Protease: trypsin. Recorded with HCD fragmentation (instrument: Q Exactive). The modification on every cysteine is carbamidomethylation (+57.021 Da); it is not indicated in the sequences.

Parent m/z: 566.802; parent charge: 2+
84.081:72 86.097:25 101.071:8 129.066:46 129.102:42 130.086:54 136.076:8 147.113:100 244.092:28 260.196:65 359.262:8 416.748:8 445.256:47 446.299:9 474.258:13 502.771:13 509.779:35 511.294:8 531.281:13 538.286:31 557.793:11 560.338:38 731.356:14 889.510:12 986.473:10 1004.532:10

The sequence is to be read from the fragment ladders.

Precursor m/z = 566.802, charge = 2+, neutral mass = 1131.589 Da.

We read the y series from the C-terminus, starting from water plus a proton (19.018):
y1 147.113: +128.095 = K
y2 260.196: +113.083 = L/I
y3 359.262: +99.066 = V
y4 446.299: +87.037 = S
y5 560.338: +114.039 = N
y ion 889.510: +329.172 = a stretch of undetermined residues
y ion 1004.532: +115.022 = D
Intact peptide (MH+) less the final y ion: 128.06 = a gap consistent with Q, or A + G

b series | from N-terminus | start H+ (1.007):
b ion 129.066: +128.059 = a gap consistent with Q, or A + G
b ion 244.092: +115.026 = D
b ion 986.473: +742.381 = a stretch of undetermined residues
MH+ minus water minus the last b ion: 128.11 = K

Combined: {128.059}D{329.172}NSVLK. These steps give only the mass of each gap. L is written for L/I.

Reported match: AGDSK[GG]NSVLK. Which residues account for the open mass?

128.059 = AG (calculated 128.059)
329.172 = SK[GG] (calculated 329.170)
The peptide's calculated mass is 1131.588 Da.

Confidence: 0.99
Interpreted peaks: {"84.081": "Imm-K-NH3", "86.097": "Imm-L/I", "101.071": "a2", "129.066": "b2", "129.102": "y1-H2O", "130.086": "y1-NH3", "147.113": "y1", "244.092": "b3", "260.196": "y2", "359.262": "y3", "445.256": "y7++", "446.299": "y4", "502.771": "y8++", "531.281": "y9++", "557.793": "prec-H2O++", "560.338": "y5", "889.510": "y7", "986.473": "b9", "1004.532": "y8"}